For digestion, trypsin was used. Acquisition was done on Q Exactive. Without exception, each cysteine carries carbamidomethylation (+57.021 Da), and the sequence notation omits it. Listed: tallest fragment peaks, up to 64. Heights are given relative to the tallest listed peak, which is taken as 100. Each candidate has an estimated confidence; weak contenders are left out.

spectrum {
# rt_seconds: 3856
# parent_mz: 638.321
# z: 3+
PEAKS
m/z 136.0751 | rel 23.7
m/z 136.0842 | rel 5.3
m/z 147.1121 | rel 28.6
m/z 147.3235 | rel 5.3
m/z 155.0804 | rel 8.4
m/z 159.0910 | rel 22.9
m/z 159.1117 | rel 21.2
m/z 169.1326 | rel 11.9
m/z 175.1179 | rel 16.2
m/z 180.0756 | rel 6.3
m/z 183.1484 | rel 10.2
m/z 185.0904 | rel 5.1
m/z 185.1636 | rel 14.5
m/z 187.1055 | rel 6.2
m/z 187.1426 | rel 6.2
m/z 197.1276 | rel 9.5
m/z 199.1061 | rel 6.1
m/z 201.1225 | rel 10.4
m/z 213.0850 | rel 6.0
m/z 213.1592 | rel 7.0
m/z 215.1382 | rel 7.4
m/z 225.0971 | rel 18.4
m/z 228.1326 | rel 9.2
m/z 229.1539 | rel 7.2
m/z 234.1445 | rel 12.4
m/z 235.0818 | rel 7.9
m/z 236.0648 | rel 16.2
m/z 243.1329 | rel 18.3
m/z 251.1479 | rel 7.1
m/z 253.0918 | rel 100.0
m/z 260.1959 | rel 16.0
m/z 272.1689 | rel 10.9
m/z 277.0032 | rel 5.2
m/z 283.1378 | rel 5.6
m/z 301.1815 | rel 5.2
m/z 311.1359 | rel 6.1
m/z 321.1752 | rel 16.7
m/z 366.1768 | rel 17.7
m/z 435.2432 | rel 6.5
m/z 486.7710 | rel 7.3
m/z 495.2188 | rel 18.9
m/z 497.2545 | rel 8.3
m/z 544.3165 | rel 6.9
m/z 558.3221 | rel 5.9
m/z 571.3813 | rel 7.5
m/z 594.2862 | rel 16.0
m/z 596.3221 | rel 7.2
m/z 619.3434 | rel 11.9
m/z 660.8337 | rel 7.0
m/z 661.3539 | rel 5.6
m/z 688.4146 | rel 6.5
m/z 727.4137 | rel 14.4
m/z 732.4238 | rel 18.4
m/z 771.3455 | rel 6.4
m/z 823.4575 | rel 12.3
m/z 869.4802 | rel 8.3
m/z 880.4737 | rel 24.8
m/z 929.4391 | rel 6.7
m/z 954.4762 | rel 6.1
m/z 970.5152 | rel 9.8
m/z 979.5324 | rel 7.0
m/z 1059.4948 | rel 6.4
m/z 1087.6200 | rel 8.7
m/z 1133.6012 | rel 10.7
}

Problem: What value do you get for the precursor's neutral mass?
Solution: 1911.941 Da, from (m/z − 1.00728) × 3.

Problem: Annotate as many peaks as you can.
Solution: 147.11 y_1 +K | 234.14 y_2 +S | 321.18 y_3 +S | 619.34 y_6 +NLA | 732.42 y_7 +L | 869.48 y_8 +H | 435.24 y_8^2+ | 1133.60 y_10 +YT | 253.09 b_2 +DH | 366.18 b_3 +I | 495.22 b_4 +E | 594.29 b_5 +V | 235.08 b_2-H2O | 225.10 a_2 | 215.14 int. IE-CO | 228.13 int. LN | 243.13 int. IE | 251.15 int. HI | 136.08 Y immonium | 159.09 W immonium

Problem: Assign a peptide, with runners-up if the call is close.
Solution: DHIEVWYTHLNLASSK
P(correct): 0.99
Lower-ranked matches: none found

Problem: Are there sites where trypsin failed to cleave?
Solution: None were missed.